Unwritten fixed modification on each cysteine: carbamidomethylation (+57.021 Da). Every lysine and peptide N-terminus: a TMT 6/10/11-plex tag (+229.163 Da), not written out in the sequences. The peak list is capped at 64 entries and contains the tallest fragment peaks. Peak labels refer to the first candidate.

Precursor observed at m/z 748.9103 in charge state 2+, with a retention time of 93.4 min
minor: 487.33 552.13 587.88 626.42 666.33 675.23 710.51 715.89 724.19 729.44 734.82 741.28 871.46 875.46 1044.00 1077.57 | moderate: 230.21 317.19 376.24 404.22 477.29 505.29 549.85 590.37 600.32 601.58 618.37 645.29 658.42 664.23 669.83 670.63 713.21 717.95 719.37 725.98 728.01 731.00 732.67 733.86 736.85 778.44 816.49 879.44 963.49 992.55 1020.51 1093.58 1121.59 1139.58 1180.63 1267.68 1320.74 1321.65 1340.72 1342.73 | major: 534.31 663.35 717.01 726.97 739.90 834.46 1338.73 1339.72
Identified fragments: 317.19 (b1), 376.24 (y1 or a2), 404.22 (b2), 487.33 (b3-H2O), 505.29 (b3), 534.31 (y3), 590.37 (a4), 600.32 (b4-H2O), 618.37 (b4), 645.29 (y4-H2O), 663.35 (y4), 664.23 (y4 iso1), 719.37 (b5), 739.90 (precursor-H2O++), 778.44 (y5), 816.49 (b6-H2O), 834.46 (b6), 879.44 (y6), 963.49 (b7), 992.55 (y7), 1020.51 (b8), 1093.58 (y8), 1121.59 (b9), 1180.63 (y9)
Best match: SSTLTDEGTK
Chance of being right: 99%
Close rivals: none
Formula: C57[13C]8H111N13[15N]2O24
Calculated monoisotopic mass: 1495.8135 Da
Mass error: -5.0 ppm
Intensity explained: 55%
Backbone bonds with an ion: 9 of 9
From protein: AT-rich interaction domain 1A (Arid1a, D4A3E3)
Taxon: Rattus norvegicus
Measured neutral mass: 1495.806 Da
Order taken from the database: none

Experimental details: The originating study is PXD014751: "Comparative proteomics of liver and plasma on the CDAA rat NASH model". organism=Rattus norvegicus. Experimental condition: strain: Han Wistar (RjHan:WI); time: 12 weeks on diet; diet: CDAA and CSAA animals mixed in one TMT plex. The digestion used trypsin. Setup: Orbitrap Fusion Lumos, CID. Fragment m/z values are accurate only to about 0.5.